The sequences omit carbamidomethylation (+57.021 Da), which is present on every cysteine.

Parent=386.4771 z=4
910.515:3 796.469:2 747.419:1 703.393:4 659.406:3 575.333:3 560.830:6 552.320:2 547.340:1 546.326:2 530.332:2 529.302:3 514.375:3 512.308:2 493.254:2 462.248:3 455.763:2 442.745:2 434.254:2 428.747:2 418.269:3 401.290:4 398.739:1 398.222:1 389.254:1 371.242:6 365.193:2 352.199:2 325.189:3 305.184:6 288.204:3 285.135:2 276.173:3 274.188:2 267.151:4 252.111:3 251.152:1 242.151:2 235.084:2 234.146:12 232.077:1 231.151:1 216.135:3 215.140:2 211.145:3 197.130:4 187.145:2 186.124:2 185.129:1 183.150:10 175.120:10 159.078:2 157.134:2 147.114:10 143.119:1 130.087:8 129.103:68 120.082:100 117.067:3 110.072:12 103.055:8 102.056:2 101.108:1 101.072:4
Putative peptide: FFKPINHLQLASK
Certainty: secure, 99%
Theoretical neutral mass: 1541.8718 Da
Share of listed intensity explained: 81%
Backbone bonds with an ion: 10 of 12
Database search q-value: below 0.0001
Protein: Pex11p (PEX11, A0A1D8PQD7)
Position in protein: 72-84
Organism: Candida albicans
Measured neutral mass: 1541.879 Da
Order not shown by the fragments: F1-K3
Peak annotations: {"147.114": "y1", "234.146": "y2", "305.184": "y3", "418.269": "y4", "546.326": "y5", "659.406": "y6", "796.469": "y7", "398.739": "y7^2", "910.515": "y8", "455.763": "y8^2", "512.308": "y9^2", "560.830": "y10^2", "747.419": "b6", "442.745": "b7^2", "129.103": "y1-18", "130.087": "y1-17", "216.135": "y2-18", "529.302": "y5-17", "552.320": "y10-17^2", "267.151": "a2", "157.134": "int. LA-28", "159.078": "int. AS", "183.150": "int. PI-28", "185.129": "int. LA", "211.145": "int. PI", "242.151": "int. LQ", "251.152": "int. HL", "252.111": "int. NH", "276.173": "int. FK", "325.189": "int. PIN", "365.193": "int. INH", "462.248": "int. PINH", "493.254": "int. NHLQ", "575.333": "int. PINHL", "703.393": "int. PINHLQ", "101.072": "immonium Q", "101.108": "immonium K", "110.072": "immonium H", "120.082": "immonium F"}

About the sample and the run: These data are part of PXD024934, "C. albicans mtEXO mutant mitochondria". The sample material stems from Candida albicans. Proteins were cut into peptides with trypsin. Acquisition details: instrument LTQ Orbitrap Elite, fragmentation HCD.